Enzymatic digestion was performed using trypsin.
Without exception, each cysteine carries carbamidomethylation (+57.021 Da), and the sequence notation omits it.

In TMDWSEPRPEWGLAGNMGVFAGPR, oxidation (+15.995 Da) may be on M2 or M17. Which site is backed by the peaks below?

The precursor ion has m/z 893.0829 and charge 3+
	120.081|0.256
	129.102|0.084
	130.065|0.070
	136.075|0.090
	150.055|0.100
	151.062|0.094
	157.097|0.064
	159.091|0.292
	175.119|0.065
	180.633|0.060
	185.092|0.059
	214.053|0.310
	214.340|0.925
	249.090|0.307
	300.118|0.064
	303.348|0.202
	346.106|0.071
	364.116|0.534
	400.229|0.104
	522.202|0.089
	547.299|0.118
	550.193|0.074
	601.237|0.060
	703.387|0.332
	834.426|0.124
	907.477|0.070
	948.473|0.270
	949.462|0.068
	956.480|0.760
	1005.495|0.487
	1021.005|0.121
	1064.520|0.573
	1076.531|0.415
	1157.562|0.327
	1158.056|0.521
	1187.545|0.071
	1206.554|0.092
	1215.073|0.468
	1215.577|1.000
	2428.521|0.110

The modification resides on M2; written in full, TM(ox)DWSEPRPEWGLAGNMGVFAGPR. The signal assigned to b3+ at 364.116, y18++ at 956.480 and y20++ at 1064.520 is compatible with M2 and not with M17.

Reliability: high
Labelled peaks:
120.08,imm F
129.10,int GV-CO
157.10,int GV
159.09,imm W
175.12,y1+
185.09,b2-CH4SO+
249.09,b2+
300.12,b3-CH4SO+
346.11,b3-H2O+
364.12,b3+
400.23,y4+
522.20,a4+
547.30,y5+
550.19,b4+
703.39,y7+
834.43,y8+
948.47,y9+
956.48,y18++
1005.50,y10+
1021.01,y19++
1064.52,y20++
1076.53,y11+
1157.56,y21++
1158.06,y21++ 13C
1206.55,y22-NH3++
1215.07,y22++
1215.58,y22++ 13C